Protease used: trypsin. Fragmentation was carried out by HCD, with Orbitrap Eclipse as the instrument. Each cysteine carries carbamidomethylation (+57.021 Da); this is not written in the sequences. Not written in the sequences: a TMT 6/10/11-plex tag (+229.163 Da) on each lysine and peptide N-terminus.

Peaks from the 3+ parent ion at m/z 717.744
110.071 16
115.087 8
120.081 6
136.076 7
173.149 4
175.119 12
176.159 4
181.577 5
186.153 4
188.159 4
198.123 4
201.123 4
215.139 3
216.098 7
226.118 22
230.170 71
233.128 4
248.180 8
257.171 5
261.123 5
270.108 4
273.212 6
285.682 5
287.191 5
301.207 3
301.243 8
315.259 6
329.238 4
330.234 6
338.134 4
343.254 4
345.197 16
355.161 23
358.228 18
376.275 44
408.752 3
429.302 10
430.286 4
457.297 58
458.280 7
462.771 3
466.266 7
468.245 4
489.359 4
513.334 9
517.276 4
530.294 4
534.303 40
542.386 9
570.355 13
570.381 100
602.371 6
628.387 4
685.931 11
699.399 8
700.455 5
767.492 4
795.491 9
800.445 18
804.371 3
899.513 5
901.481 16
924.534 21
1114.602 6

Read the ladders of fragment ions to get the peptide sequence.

The uncharged mass of the precursor at m/z 717.744 (3+) is 2150.210 Da.

y ladder as read from the C-terminus, with water plus a proton (19.018) as the base:
y1 376.275: +357.257 = K(+229.16)
y2 513.334: +137.059 = H
y3 570.355: +57.021 = G
y4 699.399: +129.044 = E
y5 800.445: +101.046 = T
y6 899.513: +99.068 = V
y8 1114.602: +215.089 = tentatively N + T, or Q + S, order unknown
Remainder from the last y ion to MH+: 1036.62 = an unresolved gap

b ions read from the N-terminal end; the starting point is a proton (1.007):
b1 287.191: +286.184 = G with the terminal +229.16
b2 358.228: +71.037 = A
b3 457.297: +99.069 = V
b4 570.381: +113.084 = L/I
b6 795.491: +225.110 = tentatively P + Q, order unknown
b7 924.534: +129.043 = E

Between the cleavages of b 924.534 and y 1114.602, by the precursor mass: 113.09 = L/I

Partial sequence: GAVL(225.110 Da)EL(215.089 Da)VTEGHK. Each L may be isoleucine.

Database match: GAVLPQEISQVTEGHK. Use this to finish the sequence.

PQ accounts for the 225.110 gap (calc. 225.111).
SQ accounts for the 215.089 gap (calc. 215.091).
Calculated mass 2150.210 Da; observed 2150.210 Da.

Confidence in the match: 99%
Explained peaks:
* 110.071 = imm H
* 198.123 = int PQ-CO
* 201.123 = int IS
* 216.098 = int SQ
* 226.118 = int PQ
* 230.170 = whole tag
* 257.171 = y2 2+
* 285.682 = y3 2+
* 287.191 = b1
* 330.234 = a2
* 355.161 = int PQE
* 358.228 = b2
* 376.275 = y1
* 429.302 = a3
* 457.297 = b3
* 468.245 = int LPQE
* 513.334 = y2
* 542.386 = a4
* 570.355 = y3
* 570.381 = b4
* 699.399 = y4
* 767.492 = a6
* 795.491 = b6
* 800.445 = y5
* 899.513 = y6
* 924.534 = b7
* 1114.602 = y8